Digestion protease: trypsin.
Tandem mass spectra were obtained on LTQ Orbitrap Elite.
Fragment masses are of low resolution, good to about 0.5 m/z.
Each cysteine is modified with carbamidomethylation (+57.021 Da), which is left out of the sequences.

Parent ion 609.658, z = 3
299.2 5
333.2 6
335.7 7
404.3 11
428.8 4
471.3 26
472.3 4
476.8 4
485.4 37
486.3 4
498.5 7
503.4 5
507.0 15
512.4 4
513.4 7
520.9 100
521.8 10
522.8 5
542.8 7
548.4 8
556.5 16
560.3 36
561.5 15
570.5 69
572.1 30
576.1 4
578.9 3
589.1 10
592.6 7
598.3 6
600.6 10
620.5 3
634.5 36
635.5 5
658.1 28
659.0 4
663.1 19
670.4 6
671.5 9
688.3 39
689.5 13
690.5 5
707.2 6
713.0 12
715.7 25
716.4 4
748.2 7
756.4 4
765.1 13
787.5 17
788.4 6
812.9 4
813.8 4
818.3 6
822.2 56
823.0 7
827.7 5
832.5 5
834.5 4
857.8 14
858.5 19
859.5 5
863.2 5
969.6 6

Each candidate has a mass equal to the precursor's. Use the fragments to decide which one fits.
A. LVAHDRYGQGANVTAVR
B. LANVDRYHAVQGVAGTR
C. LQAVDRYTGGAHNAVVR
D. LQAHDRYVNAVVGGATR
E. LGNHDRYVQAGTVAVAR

B, which is LANVDRYHAVQGVAGTR.

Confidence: high
Explained peaks: 520.9 -> b9^2+ | 570.5 -> b10^2+ | 822.2 -> y15^2+ | 688.3 -> y7 | 485.4 -> b8^2+ | 560.3 -> y6 | 634.5 -> b11^2+ | 572.1 -> y16^3+ | 658.1 -> y12^2+ | 715.7 -> y13^2+ | 858.5 -> y9 | 663.1 -> b12^2+ | 787.5 -> y8 | 561.5 -> y6 iso1 | 857.8 -> y16^2+ | 765.1 -> y14^2+ | 689.5 -> y7 iso1 | 404.3 -> y4 | 548.4 -> y15^3+ | 513.4 -> b5 | 788.4 -> y8 iso1 | 333.2 -> y3 | 969.6 -> b8 | 670.4 -> y7-18 | 859.5 -> y9 iso1 | 832.5 -> b7 | 299.2 -> b3 | 503.4 -> y5